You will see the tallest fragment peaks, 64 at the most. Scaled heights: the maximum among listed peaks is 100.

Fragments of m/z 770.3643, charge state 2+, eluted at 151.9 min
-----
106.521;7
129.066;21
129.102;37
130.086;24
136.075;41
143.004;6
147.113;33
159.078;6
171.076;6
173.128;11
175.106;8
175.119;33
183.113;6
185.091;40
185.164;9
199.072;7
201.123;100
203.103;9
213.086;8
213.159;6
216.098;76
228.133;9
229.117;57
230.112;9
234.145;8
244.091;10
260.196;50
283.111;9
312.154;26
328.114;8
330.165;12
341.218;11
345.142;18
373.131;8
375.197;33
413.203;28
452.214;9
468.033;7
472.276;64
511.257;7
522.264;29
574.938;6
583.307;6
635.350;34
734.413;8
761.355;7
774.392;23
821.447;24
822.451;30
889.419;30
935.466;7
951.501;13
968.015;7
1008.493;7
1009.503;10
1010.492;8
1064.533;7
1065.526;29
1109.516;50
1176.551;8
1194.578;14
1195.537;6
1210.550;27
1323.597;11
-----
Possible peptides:
1. DLTTGYDSSQPDLK, 99%
Molecular formula: C65H102N16O27; Calculated mass: 1538.7100 Da; Precursor error: +2.6 ppm; Bonds covered: 8 of 13; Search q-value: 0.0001; Measured neutral mass: 1538.714 Da
Assigned peaks:
* 129.102 = y1-H2O
* 130.086 = y1-NH3
* 136.075 = imm(Y)
* 147.113 = y1
* 159.078 = int. TG
* 175.106 = int. TT-CO
* 185.091 = int. PD-CO
* 201.123 = a2
* 203.103 = int. TT
* 213.086 = int. PD
* 229.117 = b2
* 260.196 = y2
* 312.154 = b3-H2O
* 330.165 = b3
* 413.203 = b4-H2O
* 472.276 = y4
* 583.307 = y5-NH3
* 761.355 = precursor-H2O++
* 774.392 = y7
* 889.419 = y8
* 1109.516 = y10
* 1210.550 = y11
Looks chimeric with: TNEENESVLFAER/2 at m/z 769.36, with y1 175.119, b2 216.098, b3 345.142, y3 375.197, y4 522.264, y5 635.350, y6 734.413, y7 821.447, y9 1064.533

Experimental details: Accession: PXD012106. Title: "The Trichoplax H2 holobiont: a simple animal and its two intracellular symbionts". Origin (species): Trichoplax sp. H2. The proteins had been digested by trypsin. The spectra come from Q Exactive, and fragmentation was by HCD.